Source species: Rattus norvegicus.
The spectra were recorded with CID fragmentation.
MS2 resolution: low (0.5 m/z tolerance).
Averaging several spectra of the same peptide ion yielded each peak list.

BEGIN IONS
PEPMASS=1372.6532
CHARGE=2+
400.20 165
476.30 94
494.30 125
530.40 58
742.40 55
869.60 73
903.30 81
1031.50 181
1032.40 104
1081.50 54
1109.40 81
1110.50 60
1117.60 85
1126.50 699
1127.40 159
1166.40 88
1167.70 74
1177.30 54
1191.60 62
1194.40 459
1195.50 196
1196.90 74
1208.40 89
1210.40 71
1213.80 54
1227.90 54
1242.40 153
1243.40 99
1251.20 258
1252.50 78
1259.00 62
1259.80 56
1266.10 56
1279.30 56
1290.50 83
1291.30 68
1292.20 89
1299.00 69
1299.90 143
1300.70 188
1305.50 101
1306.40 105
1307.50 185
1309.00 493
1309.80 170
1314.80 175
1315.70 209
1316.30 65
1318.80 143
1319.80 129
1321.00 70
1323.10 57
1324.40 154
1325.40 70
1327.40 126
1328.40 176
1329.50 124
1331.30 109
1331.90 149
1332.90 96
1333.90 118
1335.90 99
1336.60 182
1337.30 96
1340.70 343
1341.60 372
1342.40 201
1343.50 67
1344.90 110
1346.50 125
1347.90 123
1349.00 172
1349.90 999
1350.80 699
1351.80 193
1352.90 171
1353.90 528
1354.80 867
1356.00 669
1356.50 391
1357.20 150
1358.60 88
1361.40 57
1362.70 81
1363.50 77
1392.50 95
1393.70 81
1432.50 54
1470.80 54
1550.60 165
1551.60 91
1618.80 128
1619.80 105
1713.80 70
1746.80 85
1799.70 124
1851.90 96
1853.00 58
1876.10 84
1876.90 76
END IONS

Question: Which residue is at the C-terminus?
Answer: The residue is lysine (K).

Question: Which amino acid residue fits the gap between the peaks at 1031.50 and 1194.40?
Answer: Observed 162.90, residue mass 163.06, matched to tyrosine (Y).

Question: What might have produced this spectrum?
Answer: ARGDGPWYQYPTPEKEFIDYSPK (99%)

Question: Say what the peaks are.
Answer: 1126.50 (y9+), 1194.40 (b10+), 1195.50 (b10+ iso1), 1031.50 (b9+), 1550.60 (y13+), 400.20 (b4+), 1127.40 (y9+ iso1), 1618.80 (b14+), 494.30 (y4+), 1619.80 (b14+ iso1), 1032.40 (b9+ iso1), 1337.30 (y22++), 1392.50 (b12+), 476.30 (y4-H2O+), 1551.60 (y13+ iso1), 1166.40 (a10+), 1746.80 (b15+), 903.30 (b8+), 1393.70 (b12+ iso1), 869.60 (y7+), 1713.80 (y14+), 1259.00 (y21++), 1177.30 (b10-NH3+)

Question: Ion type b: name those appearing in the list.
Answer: b4, b8, b9, b10, b12, b14 and b15.

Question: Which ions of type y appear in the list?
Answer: y4, y7, y9, y13, y14, y21 and y22.

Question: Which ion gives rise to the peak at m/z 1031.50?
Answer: The ion b9+ accounts for m/z 1031.50: the first 9 residues (ARGDGPWYQ), charge 1+.